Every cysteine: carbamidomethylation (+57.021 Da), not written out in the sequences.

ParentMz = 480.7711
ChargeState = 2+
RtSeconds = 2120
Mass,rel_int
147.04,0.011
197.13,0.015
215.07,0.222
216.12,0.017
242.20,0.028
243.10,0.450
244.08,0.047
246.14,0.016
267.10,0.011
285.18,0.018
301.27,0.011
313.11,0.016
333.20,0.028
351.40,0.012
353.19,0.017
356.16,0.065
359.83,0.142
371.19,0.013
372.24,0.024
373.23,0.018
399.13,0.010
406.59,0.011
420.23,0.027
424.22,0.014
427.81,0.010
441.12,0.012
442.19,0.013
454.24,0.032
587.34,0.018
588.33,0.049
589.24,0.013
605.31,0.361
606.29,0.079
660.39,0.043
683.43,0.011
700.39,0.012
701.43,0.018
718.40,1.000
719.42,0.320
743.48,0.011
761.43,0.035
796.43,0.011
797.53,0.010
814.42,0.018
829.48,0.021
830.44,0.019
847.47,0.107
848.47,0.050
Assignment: IEIQGSSVK (almost certain, 99%)
Mods: none
Bonds covered: 5 of 8
From protein: 50S ribosomal protein L6 (rpl6, Q601J9)
Protein positions: 17-25
Precursor neutral mass: 959.528 Da
Stretches of unproven order: Q4-G5, S7-K9
Annotated peaks: 333.20 -> y3 | 420.23 -> y4 | 605.31 -> y6 | 718.40 -> y7 | 359.83 -> y7(2+) | 847.47 -> y8 | 243.10 -> b2 | 356.16 -> b3 | 588.33 -> y6-NH3 | 829.48 -> y8-H2O | 215.07 -> a2 | 589.24 -> y6-NH3 iso1 | 606.29 -> y6 iso1 | 719.42 -> y7 iso1 | 848.47 -> y8 iso1

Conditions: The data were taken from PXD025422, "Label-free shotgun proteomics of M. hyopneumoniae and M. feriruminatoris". Species listed for the study: Mesomycoplasma hyopneumoniae 232 and Mycoplasma feriruminatoris. Sample conditions: strain: 232; material: cells; medium: Hayflick medium without glucose with 0.5% sodium pyruvate; time: 48 h growth. Proteins were subjected to digestion with trypsin. Instrument and fragmentation method: LTQ Orbitrap Velos, CID. Low-resolution MS/MS; allow 0.5 m/z on fragment masses.